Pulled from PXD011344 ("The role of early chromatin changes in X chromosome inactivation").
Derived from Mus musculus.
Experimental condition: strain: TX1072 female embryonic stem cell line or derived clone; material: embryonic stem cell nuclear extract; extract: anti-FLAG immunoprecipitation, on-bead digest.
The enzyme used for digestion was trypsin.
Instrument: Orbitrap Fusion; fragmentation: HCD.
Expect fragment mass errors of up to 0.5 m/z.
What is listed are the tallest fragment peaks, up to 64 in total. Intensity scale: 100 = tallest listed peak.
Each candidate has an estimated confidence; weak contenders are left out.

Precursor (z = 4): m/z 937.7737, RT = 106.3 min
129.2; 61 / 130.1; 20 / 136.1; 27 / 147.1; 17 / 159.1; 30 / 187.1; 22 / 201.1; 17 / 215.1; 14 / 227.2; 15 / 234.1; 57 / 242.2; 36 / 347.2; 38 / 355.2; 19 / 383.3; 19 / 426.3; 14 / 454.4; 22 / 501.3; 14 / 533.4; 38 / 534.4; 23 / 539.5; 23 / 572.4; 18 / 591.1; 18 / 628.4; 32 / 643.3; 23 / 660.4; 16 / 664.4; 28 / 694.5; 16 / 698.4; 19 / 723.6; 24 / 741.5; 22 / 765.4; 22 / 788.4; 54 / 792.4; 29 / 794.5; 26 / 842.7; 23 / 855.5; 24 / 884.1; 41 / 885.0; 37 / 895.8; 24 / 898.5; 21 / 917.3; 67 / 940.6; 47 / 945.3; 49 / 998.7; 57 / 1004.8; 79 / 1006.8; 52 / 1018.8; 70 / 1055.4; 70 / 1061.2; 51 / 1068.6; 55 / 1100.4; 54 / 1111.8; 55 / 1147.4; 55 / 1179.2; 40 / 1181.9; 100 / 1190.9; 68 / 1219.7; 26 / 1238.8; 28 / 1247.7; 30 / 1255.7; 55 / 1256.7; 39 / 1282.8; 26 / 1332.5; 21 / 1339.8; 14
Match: IKIIAPPERKYSVWIGGSILASLSTFQQMWISK 99%
Molecular formula: C176H279N43O45S
Monoisotopic mass: 3747.0586 Da
Precursor mass error: +1.9 ppm
Bonds covered: 17 of 32
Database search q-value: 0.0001
Residues the ladder does not order: I1-K2, I4-A5, P6-R9, K10-I15, G16-S18, S24-Q27
Marked peaks:
129.2; 61 <y1-H2O+> / 130.1; 20 <?> / 136.1; 27 <imm Y> / 147.1; 17 <y1+> / 159.1; 30 <imm W> / 187.1; 22 <?> / 201.1; 17 <?> / 215.1; 14 <?> / 227.2; 15 <?> / 234.1; 57 <y2+> / 242.2; 36 <b2+> / 347.2; 38 <y3+> / 355.2; 19 <b3+> / 383.3; 19 <?> / 426.3; 14 <?> / 454.4; 22 <?> / 501.3; 14 <?> / 533.4; 38 <y4+> / 534.4; 23 <?> / 539.5; 23 <b5+> / 572.4; 18 <?> / 591.1; 18 <?> / 628.4; 32 <y10++> / 643.3; 23 <?> / 660.4; 16 <?> / 664.4; 28 <y5+> / 694.5; 16 <?> / 698.4; 19 <?> / 723.6; 24 <?> / 741.5; 22 <b20+++> / 765.4; 22 <b21+++> / 788.4; 54 <?> / 792.4; 29 <y6+> / 794.5; 26 <b22+++> / 842.7; 23 <?> / 855.5; 24 <?> / 884.1; 41 <?> / 885.0; 37 <?> / 895.8; 24 <?> / 898.5; 21 <b15++> / 917.3; 67 <?> / 940.6; 47 <?> / 945.3; 49 <?> / 998.7; 57 <b18++> / 1004.8; 79 <?> / 1006.8; 52 <?> / 1018.8; 70 <b9+> / 1055.4; 70 <b19++> / 1061.2; 51 <?> / 1068.6; 55 <?> / 1100.4; 54 <?> / 1111.8; 55 <b20++> / 1147.4; 55 <b21++> / 1179.2; 40 <?> / 1181.9; 100 <b22-H2O++> / 1190.9; 68 <b22++> / 1219.7; 26 <?> / 1238.8; 28 <?> / 1247.7; 30 <?> / 1255.7; 55 <y10+> / 1256.7; 39 <y10+ isotope> / 1282.8; 26 <?> / 1332.5; 21 <b25-H2O++> / 1339.8; 14 <?>